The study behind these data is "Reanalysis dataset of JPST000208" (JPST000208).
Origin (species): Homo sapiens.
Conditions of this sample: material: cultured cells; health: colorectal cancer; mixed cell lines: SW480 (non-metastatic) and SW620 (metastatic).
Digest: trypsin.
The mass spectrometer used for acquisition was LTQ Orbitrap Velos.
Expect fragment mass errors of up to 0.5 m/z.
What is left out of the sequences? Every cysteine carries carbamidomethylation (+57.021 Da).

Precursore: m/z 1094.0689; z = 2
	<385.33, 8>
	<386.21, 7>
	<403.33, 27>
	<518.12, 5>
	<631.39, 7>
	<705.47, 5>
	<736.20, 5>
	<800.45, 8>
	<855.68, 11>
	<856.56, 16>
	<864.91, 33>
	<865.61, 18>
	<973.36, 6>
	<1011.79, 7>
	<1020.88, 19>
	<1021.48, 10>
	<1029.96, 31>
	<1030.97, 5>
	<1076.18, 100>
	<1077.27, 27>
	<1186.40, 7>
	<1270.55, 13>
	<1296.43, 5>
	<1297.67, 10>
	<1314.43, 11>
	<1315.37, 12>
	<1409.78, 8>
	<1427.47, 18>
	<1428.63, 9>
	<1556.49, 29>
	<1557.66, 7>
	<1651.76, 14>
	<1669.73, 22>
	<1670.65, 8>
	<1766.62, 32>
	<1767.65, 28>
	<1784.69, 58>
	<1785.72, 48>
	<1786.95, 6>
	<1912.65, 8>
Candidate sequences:
1. ELTDEEAERLQLEIDQKK (almost certain)
PTMs: none
Molecular formula: C92H155N25O36
Explained intensity: 58%
Protein: Nuclear migration protein nudC (NUDC, Q9Y266)
Location: 106-123
Species: Homo sapiens
Order not fixed by the main ion series: T3-D4, A7-E8, R9-L10
Ions assigned: y(3) at 403.33, y(4) at 518.12, y(5) at 631.39, y(12)(2+) at 736.20, y(13)(2+) at 800.45, y(14)(2+) at 864.91, y(16)(2+) at 973.36, y(17)(2+) at 1029.96, b(10) at 1186.40, y(10) at 1270.55, b(11)-18 at 1296.43, b(11) at 1314.43, b(12) at 1427.47, b(12) iso1 at 1428.63, b(13) at 1556.49, b(13) iso1 at 1557.66, b(14)-18 at 1651.76, b(14) at 1669.73, b(14) iso1 at 1670.65, b(15)-18 at 1766.62, b(15) at 1784.69, b(15) iso1 at 1785.72, b(16) at 1912.65